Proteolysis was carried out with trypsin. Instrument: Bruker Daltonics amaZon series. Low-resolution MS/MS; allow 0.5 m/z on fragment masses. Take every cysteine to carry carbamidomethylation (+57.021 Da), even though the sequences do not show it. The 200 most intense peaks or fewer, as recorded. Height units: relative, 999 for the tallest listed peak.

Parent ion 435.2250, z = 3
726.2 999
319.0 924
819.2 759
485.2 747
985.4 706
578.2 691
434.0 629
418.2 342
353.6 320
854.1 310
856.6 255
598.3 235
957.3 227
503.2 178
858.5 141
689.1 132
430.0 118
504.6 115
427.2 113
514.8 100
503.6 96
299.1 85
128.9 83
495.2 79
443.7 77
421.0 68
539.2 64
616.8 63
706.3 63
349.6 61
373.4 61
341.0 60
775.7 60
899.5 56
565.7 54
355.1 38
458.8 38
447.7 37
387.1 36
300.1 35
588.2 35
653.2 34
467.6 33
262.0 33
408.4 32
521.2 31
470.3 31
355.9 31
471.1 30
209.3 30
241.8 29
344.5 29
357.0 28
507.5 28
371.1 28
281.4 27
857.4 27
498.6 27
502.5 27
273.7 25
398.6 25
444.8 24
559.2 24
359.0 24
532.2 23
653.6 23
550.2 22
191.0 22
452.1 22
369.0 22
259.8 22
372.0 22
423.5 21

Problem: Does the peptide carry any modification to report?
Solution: The answer is no.

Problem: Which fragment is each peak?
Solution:
mz,ion
262.0,y2
299.1,b3
319.0,y3
353.6,y6 2+
418.2,y4
443.7,b7 2+
485.2,b4
503.2,y8 2+
578.2,y5
588.2,y10 2+
598.3,b5
689.1,y6-NH3
706.3,y6
819.2,y7
985.4,b8

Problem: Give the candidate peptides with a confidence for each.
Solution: KVAWIQCVGSR
Match confidence: confident

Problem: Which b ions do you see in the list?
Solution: b3, b4, b5, b7 and b8.

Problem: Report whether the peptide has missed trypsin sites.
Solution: Uncut after K1; total 1.

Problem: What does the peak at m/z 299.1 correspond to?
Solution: Ion: b3. m/z: 299.1. Corresponds to the first 3 residues (KVA), charge 1+.

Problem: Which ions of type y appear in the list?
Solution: y2, y3, y4, y5, y6, y7, y8 and y10.